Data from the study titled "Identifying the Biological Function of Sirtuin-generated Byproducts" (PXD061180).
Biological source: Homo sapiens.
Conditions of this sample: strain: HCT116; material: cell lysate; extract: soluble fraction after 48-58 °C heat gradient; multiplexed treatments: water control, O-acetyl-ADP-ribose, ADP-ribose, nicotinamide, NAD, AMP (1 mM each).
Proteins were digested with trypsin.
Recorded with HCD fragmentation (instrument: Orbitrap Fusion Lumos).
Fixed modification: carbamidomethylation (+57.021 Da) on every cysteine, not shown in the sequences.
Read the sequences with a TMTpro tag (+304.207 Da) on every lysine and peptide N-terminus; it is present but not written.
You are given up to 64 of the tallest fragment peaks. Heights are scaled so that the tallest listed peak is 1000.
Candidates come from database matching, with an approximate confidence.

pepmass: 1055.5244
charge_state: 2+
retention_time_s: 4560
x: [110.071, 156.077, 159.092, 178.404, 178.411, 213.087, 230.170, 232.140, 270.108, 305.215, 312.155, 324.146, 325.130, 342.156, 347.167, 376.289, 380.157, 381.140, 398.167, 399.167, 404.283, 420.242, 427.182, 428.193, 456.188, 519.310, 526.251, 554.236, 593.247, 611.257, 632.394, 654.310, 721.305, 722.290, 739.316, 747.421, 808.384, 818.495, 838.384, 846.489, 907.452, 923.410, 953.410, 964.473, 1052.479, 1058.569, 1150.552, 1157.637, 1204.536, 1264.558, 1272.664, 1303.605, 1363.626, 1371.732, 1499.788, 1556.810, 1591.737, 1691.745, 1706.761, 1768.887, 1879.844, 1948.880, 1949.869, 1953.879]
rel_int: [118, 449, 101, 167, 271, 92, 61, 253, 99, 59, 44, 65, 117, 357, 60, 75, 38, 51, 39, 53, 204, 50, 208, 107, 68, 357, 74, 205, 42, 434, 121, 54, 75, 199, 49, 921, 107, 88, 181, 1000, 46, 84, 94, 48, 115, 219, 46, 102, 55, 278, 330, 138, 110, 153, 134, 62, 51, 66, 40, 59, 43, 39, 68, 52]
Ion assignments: 156.08 [y1], 342.16 [y2], 554.24 [y4], 611.26 [y5], 739.32 [y6], 838.38 [y7], 953.41 [y8], 1052.48 [y9], 1264.56 [y11], 1363.63 [y12], 1591.74 [y14], 1706.76 [y15], 404.28 [b1], 519.31 [b2], 632.39 [b3], 747.42 [b4], 846.49 [b5], 1058.57 [b7], 1157.64 [b8], 1272.66 [b9], 1371.73 [b10], 1499.79 [b11], 1556.81 [b12], 1768.89 [b14], 324.15 [y2-H2O], 593.25 [y5-H2O], 721.31 [y6-H2O], 722.29 [y6-NH3], 376.29 [a1], 818.50 [a5], 213.09 [int PD], 270.11 [int GPD], 312.16 [int DVP], 398.17 [int QGPD], 399.17 [int PDW], 427.18 [int DVPD], 456.19 [int GPDW], 526.25 [int PDVDV], 654.31 [int PDVDVQ], 110.07 [Imm-H], 159.09 [Imm-W], 305.22 [intact tag]
Hits: {"VDIDVPDVDVQGPDWH": 0.99}
Modifications: only the fixed ones
Explained intensity: 79%
From protein: Neuroblast differentiation-associated protein AHNAK (AHNAK, Q09666)
Species: Homo sapiens